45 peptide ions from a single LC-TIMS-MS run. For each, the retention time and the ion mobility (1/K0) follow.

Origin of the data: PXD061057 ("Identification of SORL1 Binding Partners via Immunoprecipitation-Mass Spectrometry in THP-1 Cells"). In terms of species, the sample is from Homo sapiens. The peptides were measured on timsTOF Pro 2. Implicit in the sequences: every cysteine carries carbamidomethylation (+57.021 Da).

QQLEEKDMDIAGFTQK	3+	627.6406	39.8	0.869
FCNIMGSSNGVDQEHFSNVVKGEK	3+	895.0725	42.8	0.976
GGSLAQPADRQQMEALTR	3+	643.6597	31.7	0.821
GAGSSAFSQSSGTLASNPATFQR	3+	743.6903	40.4	0.981
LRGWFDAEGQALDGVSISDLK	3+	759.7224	61.6	0.924
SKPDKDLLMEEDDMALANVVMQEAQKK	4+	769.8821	58.2	0.994
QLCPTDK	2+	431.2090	11.8	0.772
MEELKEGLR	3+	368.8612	22.2	0.724
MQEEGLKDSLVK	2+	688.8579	28.1	0.986
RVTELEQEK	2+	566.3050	12.5	0.868
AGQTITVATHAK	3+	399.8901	14.7	0.745
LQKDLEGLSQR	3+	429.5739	23.5	0.749
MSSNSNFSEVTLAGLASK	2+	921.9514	51.0	1.125
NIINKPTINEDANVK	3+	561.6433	29.8	0.788
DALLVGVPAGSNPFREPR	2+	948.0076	51.9	1.226
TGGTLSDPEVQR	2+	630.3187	23.2	0.911
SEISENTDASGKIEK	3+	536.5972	19.5	0.831
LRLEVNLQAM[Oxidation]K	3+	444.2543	35.1	0.737
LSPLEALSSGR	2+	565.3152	44.9	0.868
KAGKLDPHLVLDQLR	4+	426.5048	39.4	0.804
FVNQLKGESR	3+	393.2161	16.5	0.714
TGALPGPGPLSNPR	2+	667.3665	35.0	0.946
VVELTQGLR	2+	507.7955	33.1	0.857
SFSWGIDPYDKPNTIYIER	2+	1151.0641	56.4	1.232
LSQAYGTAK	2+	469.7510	13.1	0.786
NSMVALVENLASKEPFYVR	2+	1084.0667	65.6	1.339
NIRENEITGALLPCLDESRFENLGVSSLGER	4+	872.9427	63.5	0.917
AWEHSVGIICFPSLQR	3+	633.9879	56.0	0.830
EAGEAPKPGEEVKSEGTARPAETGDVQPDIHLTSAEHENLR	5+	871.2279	34.1	1.046
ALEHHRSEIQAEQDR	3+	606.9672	11.7	0.811
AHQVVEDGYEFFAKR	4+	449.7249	38.0	0.768
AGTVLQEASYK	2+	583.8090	27.0	0.837
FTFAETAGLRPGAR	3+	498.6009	38.4	0.801
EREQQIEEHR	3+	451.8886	3.0	0.718
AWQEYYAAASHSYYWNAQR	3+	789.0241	49.6	0.991
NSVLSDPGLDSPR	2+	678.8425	35.4	0.953
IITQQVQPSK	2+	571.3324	20.1	0.860
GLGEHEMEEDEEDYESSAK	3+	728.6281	32.1	0.872
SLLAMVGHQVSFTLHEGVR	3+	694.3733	56.1	0.944
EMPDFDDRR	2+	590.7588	24.5	0.880
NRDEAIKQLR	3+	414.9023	13.3	0.765
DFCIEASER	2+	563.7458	32.9	0.857
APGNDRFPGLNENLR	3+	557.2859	36.1	0.791
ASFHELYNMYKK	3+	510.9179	32.7	0.772
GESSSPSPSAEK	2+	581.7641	9.9	0.844